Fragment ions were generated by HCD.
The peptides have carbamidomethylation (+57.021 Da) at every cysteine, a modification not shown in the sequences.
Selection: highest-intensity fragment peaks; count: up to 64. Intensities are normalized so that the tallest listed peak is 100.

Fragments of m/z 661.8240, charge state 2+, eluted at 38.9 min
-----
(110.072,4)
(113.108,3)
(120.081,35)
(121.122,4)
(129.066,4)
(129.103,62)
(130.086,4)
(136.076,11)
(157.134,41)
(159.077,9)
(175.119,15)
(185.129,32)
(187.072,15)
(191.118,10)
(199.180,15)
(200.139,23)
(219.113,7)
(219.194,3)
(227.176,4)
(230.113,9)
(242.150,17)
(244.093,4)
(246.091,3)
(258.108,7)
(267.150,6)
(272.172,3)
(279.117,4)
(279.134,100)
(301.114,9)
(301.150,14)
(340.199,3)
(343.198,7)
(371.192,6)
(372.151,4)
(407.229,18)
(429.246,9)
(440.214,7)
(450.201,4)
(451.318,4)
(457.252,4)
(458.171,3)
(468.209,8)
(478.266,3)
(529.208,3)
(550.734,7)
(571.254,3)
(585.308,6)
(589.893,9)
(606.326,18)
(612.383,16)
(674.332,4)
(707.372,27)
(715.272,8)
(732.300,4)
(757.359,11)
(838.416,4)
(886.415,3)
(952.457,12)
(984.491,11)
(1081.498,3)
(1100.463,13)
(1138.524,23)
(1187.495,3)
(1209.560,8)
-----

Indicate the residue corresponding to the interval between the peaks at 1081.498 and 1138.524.
The peaks are 57.026 apart, matching glycine (G) with residue mass 57.021.

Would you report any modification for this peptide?
No, nothing to report.

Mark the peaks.
m/z 279.134: y2
m/z 157.134: a2
m/z 185.129: b2
m/z 707.372: y7
m/z 1138.524: y11
m/z 200.139: int AK
m/z 407.229: y3
m/z 606.326: y6
m/z 242.150: b3
m/z 187.072: int GE
m/z 301.150: int TGAA
m/z 952.457: y9
m/z 136.076: immonium Y
m/z 159.077: int TG
m/z 230.113: int TGA
m/z 301.114: int GEN
m/z 1209.560: y12
m/z 468.209: b5-NH3
m/z 258.108: int AGE
m/z 343.198: a4
m/z 371.192: b4
m/z 129.066: int AG
m/z 838.416: y8
m/z 372.151: int AGEN
m/z 244.093: int EN
m/z 478.266: y4
m/z 246.091: int NM
m/z 1081.498: y10

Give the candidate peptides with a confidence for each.
LAGENMTGAAKPY
Certainty: high, 99%

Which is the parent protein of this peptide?
Apoptosis-inducing factor 1, mitochondrial (AIFM1, O95831), residues 464 to 476.